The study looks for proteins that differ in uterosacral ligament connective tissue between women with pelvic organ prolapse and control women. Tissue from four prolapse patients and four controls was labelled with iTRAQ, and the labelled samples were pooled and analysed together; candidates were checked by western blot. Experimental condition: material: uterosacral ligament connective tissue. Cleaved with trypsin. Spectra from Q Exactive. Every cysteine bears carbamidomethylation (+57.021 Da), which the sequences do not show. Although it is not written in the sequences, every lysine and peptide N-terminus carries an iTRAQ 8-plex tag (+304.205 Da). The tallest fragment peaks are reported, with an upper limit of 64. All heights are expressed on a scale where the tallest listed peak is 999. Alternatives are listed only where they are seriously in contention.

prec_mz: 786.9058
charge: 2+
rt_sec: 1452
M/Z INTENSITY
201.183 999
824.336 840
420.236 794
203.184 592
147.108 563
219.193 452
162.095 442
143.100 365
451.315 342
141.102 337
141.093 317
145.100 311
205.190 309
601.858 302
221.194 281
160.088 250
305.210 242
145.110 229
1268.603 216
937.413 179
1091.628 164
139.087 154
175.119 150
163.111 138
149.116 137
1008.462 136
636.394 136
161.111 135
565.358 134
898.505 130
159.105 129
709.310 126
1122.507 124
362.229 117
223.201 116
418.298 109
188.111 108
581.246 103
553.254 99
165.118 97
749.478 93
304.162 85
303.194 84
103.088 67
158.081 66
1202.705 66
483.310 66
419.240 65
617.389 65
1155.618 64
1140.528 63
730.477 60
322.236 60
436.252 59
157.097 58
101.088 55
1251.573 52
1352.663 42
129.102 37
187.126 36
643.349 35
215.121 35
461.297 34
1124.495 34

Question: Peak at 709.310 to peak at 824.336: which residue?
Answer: The interval measures 115.026 and matches aspartate (D), residue mass 115.027.

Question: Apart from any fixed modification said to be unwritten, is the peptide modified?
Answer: Yes. Present: deamidation on Q3.

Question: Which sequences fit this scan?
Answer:
1) DCQ[Deamidated]DIANK (0.99)

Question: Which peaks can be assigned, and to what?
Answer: 451.32 [y1] | 565.36 [y2] | 636.39 [y3] | 749.48 [y4] | 420.24 [b1] | 709.31 [b3] | 824.34 [b4] | 937.41 [b5] | 1008.46 [b6] | 1122.51 [b7] | 305.21 [tag ion]

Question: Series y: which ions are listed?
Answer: y1, y2, y3 and y4.

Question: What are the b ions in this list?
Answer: b1, b3, b4, b5, b6 and b7.

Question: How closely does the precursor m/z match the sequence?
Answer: The m/z calculates to 786.9110, so the error is -6.6 ppm.

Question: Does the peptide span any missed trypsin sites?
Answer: The peptide contains none.